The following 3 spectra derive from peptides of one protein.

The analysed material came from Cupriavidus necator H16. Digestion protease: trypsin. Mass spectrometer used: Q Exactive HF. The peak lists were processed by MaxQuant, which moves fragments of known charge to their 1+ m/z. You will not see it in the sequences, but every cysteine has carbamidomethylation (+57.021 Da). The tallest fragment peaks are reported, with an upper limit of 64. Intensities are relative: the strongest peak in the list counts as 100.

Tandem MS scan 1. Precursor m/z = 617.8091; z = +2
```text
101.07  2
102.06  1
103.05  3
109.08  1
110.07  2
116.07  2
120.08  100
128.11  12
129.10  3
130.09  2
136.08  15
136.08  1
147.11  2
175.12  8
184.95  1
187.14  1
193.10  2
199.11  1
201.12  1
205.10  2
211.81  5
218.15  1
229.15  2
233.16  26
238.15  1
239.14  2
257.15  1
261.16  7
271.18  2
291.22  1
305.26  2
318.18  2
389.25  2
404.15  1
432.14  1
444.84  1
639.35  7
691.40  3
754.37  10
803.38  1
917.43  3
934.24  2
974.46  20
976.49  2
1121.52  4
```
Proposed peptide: LFGYN[+0.9840]SYTIR
Conf.: firm
Competing matches: -
Matched peaks:
120.08  immonium F
136.08  immonium Y
175.12  y1
205.10  int. FG
233.16  a2
261.16  b2
271.18  y2-17
318.18  b3
389.25  y3
639.35  y5
754.37  y6
917.43  y7
974.46  y8
1121.52  y9

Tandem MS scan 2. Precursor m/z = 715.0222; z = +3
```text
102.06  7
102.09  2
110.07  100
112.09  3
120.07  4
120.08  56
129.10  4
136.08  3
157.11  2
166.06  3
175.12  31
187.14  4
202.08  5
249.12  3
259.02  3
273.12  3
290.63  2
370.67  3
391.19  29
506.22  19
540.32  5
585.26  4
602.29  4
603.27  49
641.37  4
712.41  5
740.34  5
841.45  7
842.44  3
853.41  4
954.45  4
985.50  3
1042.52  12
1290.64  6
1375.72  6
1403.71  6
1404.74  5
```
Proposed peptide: RVQGVTAESGGFTIHPN[+0.9840]TDR
Conf.: firm
Competing matches: -
Matched peaks:
102.06  immonium E
110.07  immonium H
112.09  immonium R-17
120.08  b2-17(2+)
157.11  y1-18
175.12  y1
202.08  int. SGG
249.12  int. FT
273.12  y2-17
370.67  y6(2+)
391.19  y3
506.22  y4
540.32  b5
585.26  y5-18
603.27  y5
641.37  b6
712.41  b7
740.34  y6
841.45  b8
853.41  y7
954.45  y8
985.50  b10
1042.52  b11
1290.64  b13
1403.71  b14

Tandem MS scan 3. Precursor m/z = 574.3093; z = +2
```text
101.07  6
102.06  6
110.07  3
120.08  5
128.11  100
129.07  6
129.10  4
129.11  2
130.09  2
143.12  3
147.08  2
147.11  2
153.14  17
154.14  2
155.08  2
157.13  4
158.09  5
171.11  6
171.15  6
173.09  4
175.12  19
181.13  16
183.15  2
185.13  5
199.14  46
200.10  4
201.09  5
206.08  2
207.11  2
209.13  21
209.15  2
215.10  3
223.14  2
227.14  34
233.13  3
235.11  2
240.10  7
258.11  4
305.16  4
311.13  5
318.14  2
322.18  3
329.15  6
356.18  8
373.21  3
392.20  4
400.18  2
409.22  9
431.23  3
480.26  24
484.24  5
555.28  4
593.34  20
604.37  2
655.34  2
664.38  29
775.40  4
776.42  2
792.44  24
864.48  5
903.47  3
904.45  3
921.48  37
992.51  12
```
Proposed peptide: [+42.0106]-LAEQAIASFR
Conf.: good
Competing matches: -
Matched peaks:
101.07  immonium Q
102.06  immonium E
120.08  immonium F
128.11  a1
129.11  immonium R
157.13  int. AI-28
158.09  y1-17
173.09  int. AE-28
175.12  y1
185.13  int. AI
199.14  a2
200.10  int. QA
201.09  int. AE
207.11  int. SF-28
209.13  b2-18
227.14  b2
235.11  int. SF
240.10  int. EQ-18
258.11  int. EQ
305.16  y2-17
311.13  int. AEQ-18
322.18  y2
329.15  int. AEQ
356.18  b3
392.20  y3-17
400.18  int. AEQA
409.22  y3
480.26  y4
484.24  b4
555.28  b5
593.34  y5
664.38  y6
775.40  y7-17
792.44  y7
903.47  y8-18
904.45  y8-17
921.48  y8
992.51  y9

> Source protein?
DUF541 domain-containing protein (H16_A2977, Q0K7G8).

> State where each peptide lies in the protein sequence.
RVQGVTAESGGFTIHPNTDR (79-98), LAEQAIASFR (153-162), LFGYNSYTIR (171-180).

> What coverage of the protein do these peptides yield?
Coverage: 40 of 232 residues, 17%.